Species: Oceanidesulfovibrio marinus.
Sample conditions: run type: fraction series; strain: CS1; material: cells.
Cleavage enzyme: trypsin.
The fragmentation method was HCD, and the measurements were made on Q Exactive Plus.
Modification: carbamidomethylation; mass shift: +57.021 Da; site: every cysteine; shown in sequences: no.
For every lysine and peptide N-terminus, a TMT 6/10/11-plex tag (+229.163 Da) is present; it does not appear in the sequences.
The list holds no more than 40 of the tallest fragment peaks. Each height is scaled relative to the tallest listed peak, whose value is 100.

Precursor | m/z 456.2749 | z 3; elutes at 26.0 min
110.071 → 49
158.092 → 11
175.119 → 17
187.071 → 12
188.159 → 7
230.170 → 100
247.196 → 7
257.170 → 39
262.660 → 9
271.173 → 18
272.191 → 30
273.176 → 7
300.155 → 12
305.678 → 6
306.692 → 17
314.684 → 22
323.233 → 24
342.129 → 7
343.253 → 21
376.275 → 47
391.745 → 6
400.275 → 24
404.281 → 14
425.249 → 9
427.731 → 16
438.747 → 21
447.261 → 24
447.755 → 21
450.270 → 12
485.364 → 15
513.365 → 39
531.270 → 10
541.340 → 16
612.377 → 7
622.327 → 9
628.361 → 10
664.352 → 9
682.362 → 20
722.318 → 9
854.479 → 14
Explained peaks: 376.275 -> y1 +K, 257.170 -> y2(2+) +H, 628.361 -> y3 +D, 314.684 -> y3(2+), 427.731 -> y5(2+) +PE, 343.253 -> b1 +L, 400.275 -> b2 +G, 854.479 -> b6, 305.678 -> y3-H2O(2+), 485.364 -> a3, 450.270 -> prec-H2O(3+), 342.129 -> internal-PED, 110.071 -> Imm-H, 230.170 -> cleaved tag
Match: LGIPEDHK
Certainty: 0.99
Other candidates: n/a
Modifications: only the fixed ones | Calculated monoisotopic mass: 1365.8022 Da | Matched intensity: 50% | Bonds covered: 6 of 7 | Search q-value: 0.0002 | Observed mass: 1365.803 Da | Order not shown by the fragments: P4-E5